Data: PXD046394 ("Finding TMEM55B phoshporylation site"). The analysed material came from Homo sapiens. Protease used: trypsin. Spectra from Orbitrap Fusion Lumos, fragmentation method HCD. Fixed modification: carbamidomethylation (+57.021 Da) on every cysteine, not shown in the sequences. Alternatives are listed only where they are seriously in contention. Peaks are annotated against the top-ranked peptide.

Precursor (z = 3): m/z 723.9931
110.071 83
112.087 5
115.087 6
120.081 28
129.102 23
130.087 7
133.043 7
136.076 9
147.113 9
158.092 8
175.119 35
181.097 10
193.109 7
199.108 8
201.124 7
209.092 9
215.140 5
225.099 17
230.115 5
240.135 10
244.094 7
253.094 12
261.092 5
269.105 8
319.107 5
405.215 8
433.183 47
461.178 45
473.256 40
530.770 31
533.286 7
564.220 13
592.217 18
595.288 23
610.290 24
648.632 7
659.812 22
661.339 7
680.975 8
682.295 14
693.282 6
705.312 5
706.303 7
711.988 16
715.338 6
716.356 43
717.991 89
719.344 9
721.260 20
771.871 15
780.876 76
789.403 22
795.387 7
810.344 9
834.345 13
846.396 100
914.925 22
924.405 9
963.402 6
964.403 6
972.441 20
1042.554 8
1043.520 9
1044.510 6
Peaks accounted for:
175.119  y1 +R
533.286  y4 +LNM
661.339  y5 +Q
789.403  y7 +AG
473.256  y8(2+) +R
530.770  y9(2+) +D
595.288  y10(2+) +E
659.812  y11(2+) +E
716.356  y12(2+) +L
780.876  y13(2+) +E
846.396  y14(2+) +M
914.925  y15(2+) +H
610.290  y15(3+)
972.441  y16(2+) +D
648.632  y16(3+)
680.975  y17(3+) +P
158.092  y1-NH3
771.871  y13-H2O(2+)
209.092  b2-H2O
461.178  b4-H2O
592.217  b5-H2O
721.260  b6-H2O
834.345  b7-H2O
810.344  b14-H2O(2+)
924.405  b16-NH3(2+)
199.108  a2
717.991  p-H2O(3+)
225.099  int DH-CO
253.094  int DH
261.092  int ME
269.105  int HM
110.071  H immonium
112.087  R-NH3 immonium
Possible identities:
- EPDHMELEEDRAGQLNMR: 99%
PTMs: none
Explained intensity: 73%
Bonds covered: 14 of 17
Precursor neutral mass: 2168.957 Da
Residues whose order the peaks leave open: A12-G13, L15-M17